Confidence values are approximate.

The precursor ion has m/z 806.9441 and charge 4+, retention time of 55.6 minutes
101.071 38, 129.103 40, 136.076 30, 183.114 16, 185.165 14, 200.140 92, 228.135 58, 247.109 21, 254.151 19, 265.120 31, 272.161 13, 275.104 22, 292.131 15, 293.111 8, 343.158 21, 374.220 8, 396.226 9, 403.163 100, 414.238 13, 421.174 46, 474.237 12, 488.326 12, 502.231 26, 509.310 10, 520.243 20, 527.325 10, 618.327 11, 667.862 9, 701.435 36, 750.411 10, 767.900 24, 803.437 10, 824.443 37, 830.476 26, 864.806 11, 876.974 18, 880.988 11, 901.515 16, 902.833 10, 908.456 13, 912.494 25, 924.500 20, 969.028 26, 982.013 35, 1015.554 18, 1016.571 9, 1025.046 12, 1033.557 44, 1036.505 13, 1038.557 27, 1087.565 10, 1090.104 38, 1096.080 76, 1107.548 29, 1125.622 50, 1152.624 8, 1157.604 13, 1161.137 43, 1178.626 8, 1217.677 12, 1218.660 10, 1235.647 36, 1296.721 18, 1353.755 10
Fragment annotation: 488.326: y5, 701.435: y8, 830.476: y9, 901.515: y10, 1015.554: y11, 1178.626: y12, 1235.647: y13, 618.327: y13^2, 803.437: y16^2, 876.974: y17^2, 912.494: y18^2, 969.028: y19^2, 1033.557: y20^2, 1090.104: y21^2, 1125.622: y22^2, 1161.137: y23^2, 1217.677: y24^2, 1296.721: y26^2, 864.806: y26^3, 293.111: b2, 421.174: b3, 520.243: b4, 129.103: y1-H2O, 1025.046: y20-NH3^2, 1152.624: y23-NH3^2, 275.104: b2-H2O, 403.163: b3-H2O, 502.231: b4-H2O, 265.120: a2, 200.140: int(AK), 228.135: int(QV), 254.151: int(LGT-H2O), 272.161: int(LGT), 292.131: int(YQ), 101.071: imm Q, 136.076: imm Y
Proposed sequence: EYQVLGTLAAIELAFKELGYNAEGGVAAAKK
Estimated confidence: 0.99
Modified residues: none
Molecular formula: C147H234N36O45
Theoretical neutral mass: 3223.7129 Da
Precursor error: +10.7 ppm
Bond coverage: 20 of 30
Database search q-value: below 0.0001
Protein's organism: Methanococcus maripaludis
Observed mass: 3223.747 Da
Residues whose order the peaks leave open: E1-Y2, G6-T7, K16-L18, G24-V26, A27-K31

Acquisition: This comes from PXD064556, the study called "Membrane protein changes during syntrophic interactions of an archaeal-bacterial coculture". The study covers Nitratidesulfovibrio vulgaris str. Hildenborough and Methanococcus maripaludis S2. For digestion, trypsin was used. The peptide ions were fragmented by HCD; the mass spectrometer was Orbitrap Exploris 480.